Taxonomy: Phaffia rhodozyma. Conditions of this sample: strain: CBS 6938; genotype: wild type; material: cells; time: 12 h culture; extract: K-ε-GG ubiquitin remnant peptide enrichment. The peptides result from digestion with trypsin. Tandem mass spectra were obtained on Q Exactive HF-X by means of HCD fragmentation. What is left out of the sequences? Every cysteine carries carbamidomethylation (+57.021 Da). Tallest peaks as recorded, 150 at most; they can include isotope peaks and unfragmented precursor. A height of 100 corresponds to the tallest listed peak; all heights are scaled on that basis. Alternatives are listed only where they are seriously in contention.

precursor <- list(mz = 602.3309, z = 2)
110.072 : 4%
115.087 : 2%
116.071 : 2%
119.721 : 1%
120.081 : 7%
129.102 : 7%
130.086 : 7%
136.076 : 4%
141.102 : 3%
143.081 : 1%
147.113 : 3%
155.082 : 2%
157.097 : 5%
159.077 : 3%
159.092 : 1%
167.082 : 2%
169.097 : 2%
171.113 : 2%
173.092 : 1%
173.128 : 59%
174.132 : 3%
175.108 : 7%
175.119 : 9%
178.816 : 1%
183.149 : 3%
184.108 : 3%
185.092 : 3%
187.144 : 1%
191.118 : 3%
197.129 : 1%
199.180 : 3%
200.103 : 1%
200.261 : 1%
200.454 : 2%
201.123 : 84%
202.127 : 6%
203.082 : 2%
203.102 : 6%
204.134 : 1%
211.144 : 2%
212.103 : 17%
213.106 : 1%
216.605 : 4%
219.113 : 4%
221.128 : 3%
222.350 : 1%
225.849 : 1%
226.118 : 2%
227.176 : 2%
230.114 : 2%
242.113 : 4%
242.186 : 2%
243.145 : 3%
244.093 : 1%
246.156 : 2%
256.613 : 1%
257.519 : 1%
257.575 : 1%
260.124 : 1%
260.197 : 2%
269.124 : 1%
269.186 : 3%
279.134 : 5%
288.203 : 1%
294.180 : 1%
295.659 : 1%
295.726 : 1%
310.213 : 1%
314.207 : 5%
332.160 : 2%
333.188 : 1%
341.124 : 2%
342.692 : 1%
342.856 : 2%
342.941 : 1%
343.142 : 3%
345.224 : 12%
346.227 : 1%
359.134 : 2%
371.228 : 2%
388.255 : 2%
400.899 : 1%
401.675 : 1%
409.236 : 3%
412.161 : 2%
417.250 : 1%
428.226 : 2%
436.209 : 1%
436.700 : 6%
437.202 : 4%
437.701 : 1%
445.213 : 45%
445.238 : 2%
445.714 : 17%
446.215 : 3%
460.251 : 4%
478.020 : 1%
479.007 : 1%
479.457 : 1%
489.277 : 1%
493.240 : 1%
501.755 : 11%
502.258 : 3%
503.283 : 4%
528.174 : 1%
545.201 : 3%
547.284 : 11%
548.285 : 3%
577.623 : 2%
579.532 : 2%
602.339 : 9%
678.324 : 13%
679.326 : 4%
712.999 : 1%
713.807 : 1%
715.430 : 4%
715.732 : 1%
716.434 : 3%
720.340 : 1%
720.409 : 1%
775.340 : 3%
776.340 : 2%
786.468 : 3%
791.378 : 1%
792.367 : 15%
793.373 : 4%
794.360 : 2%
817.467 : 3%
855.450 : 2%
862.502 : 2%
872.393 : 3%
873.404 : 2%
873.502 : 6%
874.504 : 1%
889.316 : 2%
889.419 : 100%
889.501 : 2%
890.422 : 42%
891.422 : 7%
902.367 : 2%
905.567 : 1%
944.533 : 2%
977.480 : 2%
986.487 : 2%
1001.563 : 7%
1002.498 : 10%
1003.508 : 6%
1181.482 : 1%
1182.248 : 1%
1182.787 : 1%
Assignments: 129.102 [y1-H2O]; 130.086 [y1-NH3]; 147.113 [y1]; 175.108 [a2]; 185.092 [b2-H2O]; 203.102 [b2]; 242.113 [b3-H2O]; 242.186 [y2-H2O]; 260.124 [b3]; 260.197 [y2]; 371.228 [y3-NH3]; 388.255 [y3]; 503.283 [y4]; 715.430 [y6]; 716.434 [y6 isotope]; 786.468 [y7]; 873.502 [y8]; 874.504 [y8 isotope]; 944.533 [y9]; 1001.563 [y10]
Hits:
1. TTGASALVDQLK | high, 90%
Modified residues: none; Chemical formula: C51H90N14O19; Monoisotopic mass: 1202.6507 Da; Explained intensity: 10%; Cleavages seen: 9 of 11; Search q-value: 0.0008; Protein: Pkinase-domain-containing protein (A0A0F7SWE7); Location: 804-815; Protein's organism: Phaffia rhodozyma
Looks chimeric with: TVIPNMSDVAR/2 at m/z 601.81, with 175.119 [y1]; 201.123 [b2]; 246.156 [y2]; 314.207 [b3]; 345.224 [y3]; 460.251 [y4]; 547.284 [y5]; 678.324 [y6]; 792.367 [y7]; 889.419 [y8]; 1002.498 [y9]